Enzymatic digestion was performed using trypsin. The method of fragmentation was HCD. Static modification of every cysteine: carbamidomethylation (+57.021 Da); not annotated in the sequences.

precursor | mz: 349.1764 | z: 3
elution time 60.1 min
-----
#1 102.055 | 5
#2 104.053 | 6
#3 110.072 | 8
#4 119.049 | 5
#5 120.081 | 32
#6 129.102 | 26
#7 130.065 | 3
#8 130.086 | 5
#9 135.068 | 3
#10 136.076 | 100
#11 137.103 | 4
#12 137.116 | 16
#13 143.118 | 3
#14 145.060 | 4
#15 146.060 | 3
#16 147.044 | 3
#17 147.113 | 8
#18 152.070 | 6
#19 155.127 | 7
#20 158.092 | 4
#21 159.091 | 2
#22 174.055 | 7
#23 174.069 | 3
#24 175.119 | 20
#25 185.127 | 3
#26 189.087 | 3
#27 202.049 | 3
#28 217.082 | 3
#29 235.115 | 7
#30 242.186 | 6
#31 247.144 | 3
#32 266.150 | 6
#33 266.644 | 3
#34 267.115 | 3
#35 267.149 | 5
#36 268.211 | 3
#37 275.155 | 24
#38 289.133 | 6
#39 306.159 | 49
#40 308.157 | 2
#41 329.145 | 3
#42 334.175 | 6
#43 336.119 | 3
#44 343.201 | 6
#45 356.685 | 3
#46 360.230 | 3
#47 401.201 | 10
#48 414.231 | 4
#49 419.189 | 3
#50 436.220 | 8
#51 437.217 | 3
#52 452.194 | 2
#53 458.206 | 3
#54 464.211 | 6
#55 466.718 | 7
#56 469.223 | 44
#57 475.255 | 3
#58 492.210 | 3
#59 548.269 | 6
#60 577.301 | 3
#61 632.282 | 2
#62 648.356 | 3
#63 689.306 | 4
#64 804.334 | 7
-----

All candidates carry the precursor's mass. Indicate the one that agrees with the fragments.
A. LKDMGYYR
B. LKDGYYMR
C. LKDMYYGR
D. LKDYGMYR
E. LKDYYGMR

The answer is B. Matched b and y ions stand at 5 for A, 11 for B, 5 for C, 8 for D and 6 for E.

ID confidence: 99%
Ions assigned: 175.12 -> y1 | 306.16 -> y2 | 469.22 -> y3 | 235.12 -> y3++ | 632.28 -> y4 | 689.31 -> y5 | 804.33 -> y6 | 466.72 -> y7++ | 242.19 -> b2 | 414.23 -> b4 | 577.30 -> b5 | 158.09 -> y1-NH3 | 289.13 -> y2-NH3 | 452.19 -> y3-NH3 | 458.21 -> y7-NH3++ | 336.12 -> int(DGY) | 464.21 -> int(KDGY) | 104.05 -> imm. M | 136.08 -> imm. Y